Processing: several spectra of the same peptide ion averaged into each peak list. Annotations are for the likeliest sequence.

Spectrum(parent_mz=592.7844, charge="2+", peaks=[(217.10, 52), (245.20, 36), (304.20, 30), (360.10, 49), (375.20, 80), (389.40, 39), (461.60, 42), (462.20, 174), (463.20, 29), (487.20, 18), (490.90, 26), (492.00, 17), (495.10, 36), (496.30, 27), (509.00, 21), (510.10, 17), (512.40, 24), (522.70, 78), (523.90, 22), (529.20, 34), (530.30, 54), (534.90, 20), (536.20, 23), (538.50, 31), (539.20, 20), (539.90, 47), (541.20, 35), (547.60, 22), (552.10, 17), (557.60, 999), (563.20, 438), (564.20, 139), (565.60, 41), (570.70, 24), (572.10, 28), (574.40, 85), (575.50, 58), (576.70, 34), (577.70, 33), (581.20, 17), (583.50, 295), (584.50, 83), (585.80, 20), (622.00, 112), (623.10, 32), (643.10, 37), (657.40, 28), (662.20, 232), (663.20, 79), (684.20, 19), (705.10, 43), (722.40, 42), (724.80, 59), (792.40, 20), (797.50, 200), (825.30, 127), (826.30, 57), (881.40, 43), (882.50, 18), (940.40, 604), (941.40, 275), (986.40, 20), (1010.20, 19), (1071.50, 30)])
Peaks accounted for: 217.10 is a2; 245.20 is b2; 304.20 is y2; 360.10 is b3; 375.20 is y3; 462.20 is y4; 463.20 is y4+i; 495.10 is a4; 536.20 is y9(2+); 563.20 is y5; 564.20 is y5+i; 583.50 is precursor-H2O(2+); 662.20 is y6; 663.20 is y6+i; 825.30 is y7; 826.30 is y7+i; 881.40 is b8; 882.50 is b8+i; 940.40 is y8; 941.40 is y8+i; 1071.50 is y9
Top hit: IMDYVTSAER (confidence 99%)
Modifications: none; Chemical formula: C50H81N13O18S; Stretches of unproven order: E9-R10

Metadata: The sample derives from Escherichia coli. Which fragmentation method? CID. Fragments were measured at unit resolution, so match them within 0.5 m/z.